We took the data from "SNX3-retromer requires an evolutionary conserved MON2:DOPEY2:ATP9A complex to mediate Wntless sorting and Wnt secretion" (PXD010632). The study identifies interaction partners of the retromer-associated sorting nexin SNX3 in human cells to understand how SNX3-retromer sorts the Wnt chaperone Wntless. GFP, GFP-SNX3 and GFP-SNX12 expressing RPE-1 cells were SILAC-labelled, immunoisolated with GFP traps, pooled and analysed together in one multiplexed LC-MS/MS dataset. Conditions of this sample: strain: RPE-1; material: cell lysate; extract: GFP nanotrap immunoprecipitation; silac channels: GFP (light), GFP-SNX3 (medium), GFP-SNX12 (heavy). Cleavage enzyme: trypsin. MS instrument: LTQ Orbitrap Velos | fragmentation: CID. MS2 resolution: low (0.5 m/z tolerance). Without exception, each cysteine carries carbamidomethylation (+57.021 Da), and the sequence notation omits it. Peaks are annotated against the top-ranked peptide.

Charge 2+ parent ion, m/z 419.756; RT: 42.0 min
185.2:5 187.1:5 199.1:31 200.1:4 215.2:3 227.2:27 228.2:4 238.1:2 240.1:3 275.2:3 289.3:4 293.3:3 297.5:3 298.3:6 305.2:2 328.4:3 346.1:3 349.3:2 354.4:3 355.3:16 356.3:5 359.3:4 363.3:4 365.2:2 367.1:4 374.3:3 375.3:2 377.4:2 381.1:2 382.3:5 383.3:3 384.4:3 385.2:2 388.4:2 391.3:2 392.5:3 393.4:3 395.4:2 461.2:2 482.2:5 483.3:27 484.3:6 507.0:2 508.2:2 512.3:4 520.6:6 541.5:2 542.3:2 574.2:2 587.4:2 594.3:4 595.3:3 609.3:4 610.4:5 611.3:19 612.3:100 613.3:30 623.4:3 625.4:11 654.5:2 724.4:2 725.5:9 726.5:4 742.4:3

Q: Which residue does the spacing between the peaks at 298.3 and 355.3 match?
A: Gap 57.0: glycine (G), residue mass 57.0.

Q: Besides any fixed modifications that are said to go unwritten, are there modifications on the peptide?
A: Yes, namely a heavy SILAC label on R7.

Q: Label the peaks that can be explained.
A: y1 185.2; a2 199.1; b2 227.2; y2 298.3; y3 355.3; y4 483.3; y5 612.3; y5 M+1 613.3; b6 654.5; y6 725.5; y6 M+1 726.5

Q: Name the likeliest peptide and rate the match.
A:
* LLEQGLR(+10.01) (prob. 0.99)